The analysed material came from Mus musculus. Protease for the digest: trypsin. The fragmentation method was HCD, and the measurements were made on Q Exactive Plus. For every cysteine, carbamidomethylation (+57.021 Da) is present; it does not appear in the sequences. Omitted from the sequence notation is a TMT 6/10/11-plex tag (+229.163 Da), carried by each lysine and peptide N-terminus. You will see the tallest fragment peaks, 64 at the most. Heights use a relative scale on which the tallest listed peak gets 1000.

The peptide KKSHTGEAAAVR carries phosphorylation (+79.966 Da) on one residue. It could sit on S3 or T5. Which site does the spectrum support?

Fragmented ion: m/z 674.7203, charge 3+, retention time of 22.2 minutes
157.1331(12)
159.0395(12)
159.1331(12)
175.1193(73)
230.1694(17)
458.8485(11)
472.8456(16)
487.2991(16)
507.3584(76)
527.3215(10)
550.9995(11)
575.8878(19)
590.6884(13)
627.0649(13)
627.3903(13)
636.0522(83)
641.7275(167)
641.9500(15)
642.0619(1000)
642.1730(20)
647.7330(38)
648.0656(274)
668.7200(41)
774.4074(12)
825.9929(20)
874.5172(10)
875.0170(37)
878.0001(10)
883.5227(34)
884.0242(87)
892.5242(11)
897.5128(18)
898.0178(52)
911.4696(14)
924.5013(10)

S3 fits y_8 at 774.4074 and y_9 at 911.4696; the alternative, T5, fails to. The modification is on S3: KKS(ph)HTGEAAAVR.

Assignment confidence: confident
Assignments: y_1 175.1193, y_5 487.2991, y_8 774.4074, y_9 911.4696, b_2^2+ 472.8456, b_3-98^2+ 507.3584, b_4-98^2+ 575.8878, b_10-98^2+ 825.9929, prec-98^3+ 642.0619, prec-18^3+ 668.7200, cleaved tag 230.1694